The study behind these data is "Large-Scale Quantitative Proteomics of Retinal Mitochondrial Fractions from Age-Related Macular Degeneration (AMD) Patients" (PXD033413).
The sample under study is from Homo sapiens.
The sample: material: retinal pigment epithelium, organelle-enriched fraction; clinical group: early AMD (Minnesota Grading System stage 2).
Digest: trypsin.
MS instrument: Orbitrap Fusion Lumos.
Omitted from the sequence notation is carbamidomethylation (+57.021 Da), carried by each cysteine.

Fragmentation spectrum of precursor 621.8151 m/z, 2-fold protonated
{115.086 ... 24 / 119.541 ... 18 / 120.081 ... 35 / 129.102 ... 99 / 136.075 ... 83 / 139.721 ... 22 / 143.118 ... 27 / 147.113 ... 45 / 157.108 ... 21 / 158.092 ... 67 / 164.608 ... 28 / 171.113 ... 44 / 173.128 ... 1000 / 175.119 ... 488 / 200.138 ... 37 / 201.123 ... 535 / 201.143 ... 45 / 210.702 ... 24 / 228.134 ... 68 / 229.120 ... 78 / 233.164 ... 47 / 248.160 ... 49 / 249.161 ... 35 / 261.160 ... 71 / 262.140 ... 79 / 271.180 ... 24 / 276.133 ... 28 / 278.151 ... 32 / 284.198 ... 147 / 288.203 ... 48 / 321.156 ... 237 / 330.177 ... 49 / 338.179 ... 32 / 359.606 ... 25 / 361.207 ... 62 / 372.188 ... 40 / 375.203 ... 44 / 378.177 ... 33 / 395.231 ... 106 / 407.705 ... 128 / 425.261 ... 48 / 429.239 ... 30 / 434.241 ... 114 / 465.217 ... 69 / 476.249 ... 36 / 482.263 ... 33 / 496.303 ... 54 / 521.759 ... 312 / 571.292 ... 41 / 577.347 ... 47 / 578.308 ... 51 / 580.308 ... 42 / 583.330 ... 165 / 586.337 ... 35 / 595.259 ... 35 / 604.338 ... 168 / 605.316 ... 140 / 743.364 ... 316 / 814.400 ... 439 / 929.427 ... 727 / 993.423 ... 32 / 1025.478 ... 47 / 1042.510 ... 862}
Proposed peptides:
1) TVLDACSAHIR	99%
Matched intensity: 70%
Bonds covered: 10 of 10
Source protein: Tyrosine-protein phosphatase non-receptor type 13 (PTPN13, Q12923)
Position in protein: 148-158
Neutral mass: 1241.616 Da
Fragment assignments: 157.108: y1-H2O, 158.092: y1-NH3, 173.128: a2, 175.119: y1, 201.123: b2, 229.120: int LD, 271.180: y2-NH3, 288.203: y2, 372.188: y6 2+, 407.705: y7 2+, 425.261: y3, 429.239: b4, 465.217: y8 2+, 482.263: b5-H2O, 496.303: y4, 521.759: y9 2+, 571.292: y10 2+, 583.330: y5, 743.364: y6, 814.400: y7, 929.427: y8, 1025.478: y9-NH3, 1042.510: y9